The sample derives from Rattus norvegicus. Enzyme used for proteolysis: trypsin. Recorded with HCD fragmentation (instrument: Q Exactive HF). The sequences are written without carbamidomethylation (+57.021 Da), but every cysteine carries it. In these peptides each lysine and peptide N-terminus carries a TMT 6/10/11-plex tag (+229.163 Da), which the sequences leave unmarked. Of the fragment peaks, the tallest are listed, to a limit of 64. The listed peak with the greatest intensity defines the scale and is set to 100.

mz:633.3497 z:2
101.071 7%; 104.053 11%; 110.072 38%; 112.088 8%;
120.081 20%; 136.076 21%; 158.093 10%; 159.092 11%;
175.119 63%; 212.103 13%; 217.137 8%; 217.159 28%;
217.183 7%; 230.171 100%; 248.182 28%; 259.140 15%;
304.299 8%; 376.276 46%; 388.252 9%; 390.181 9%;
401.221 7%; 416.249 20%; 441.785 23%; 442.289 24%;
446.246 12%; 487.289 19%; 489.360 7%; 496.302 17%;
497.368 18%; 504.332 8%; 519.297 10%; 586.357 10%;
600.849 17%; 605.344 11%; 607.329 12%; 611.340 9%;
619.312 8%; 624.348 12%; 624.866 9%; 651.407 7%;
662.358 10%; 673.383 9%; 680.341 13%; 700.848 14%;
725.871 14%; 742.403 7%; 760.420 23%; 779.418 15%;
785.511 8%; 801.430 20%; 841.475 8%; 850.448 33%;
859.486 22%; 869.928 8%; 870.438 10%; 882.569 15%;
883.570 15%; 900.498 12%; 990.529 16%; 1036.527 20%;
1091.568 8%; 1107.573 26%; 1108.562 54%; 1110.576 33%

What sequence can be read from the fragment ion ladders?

The 2+ precursor ion, m/z 633.3497, has neutral mass 1264.685 Da.

Series: y; read from: C-terminus; start: water plus a proton (19.018):
y1 175.119: +156.101 = R
y 680.341: +505.222 = unidentified residues
y 779.418: +99.077 = V
y 850.448: +71.030 = A
Remaining mass between the last y ion and MH+: 415.24 = W with the terminal +229.16

b ladder from the N-terminus, baseline proton = 1.007:
b1 416.249: +415.242 = W with the terminal +229.16
b2 487.289: +71.040 = A
b3 586.357: +99.068 = V
b4 673.383: +87.026 = S
b5 760.420: +87.037 = S
b6 859.486: +99.066 = V
b7 990.529: +131.043 = M
b8 1091.568: +101.039 = T
How far from the last b ion to MH+ minus water? 156.11 = R

The peptide assignment is WAVSSVMTR, for which the calculated mass is 1264.680 Da.

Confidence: high
Peak identities: 104.053 is imm(M); 112.088 is imm(R-NH3); 158.093 is y1-NH3; 159.092 is imm(W); 175.119 is y1; 230.171 is intact tag; 259.140 is y2-NH3; 388.252 is a1; 390.181 is y3-NH3; 416.249 is b1; 487.289 is b2; 586.357 is b3; 624.348 is precursor-H2O++; 673.383 is b4; 680.341 is y6; 742.403 is b5-H2O; 760.420 is b5; 779.418 is y7; 841.475 is b6-H2O; 850.448 is y8; 859.486 is b6; 990.529 is b7; 1091.568 is b8
Looks chimeric with: TSTPQGVLPPAQLK/3 at m/z 632.39, with 376.276 is y1; 489.360 is y2; 519.297 is b3; 785.511 is y5; 801.430 is b6; 882.569 is y6; 900.498 is b7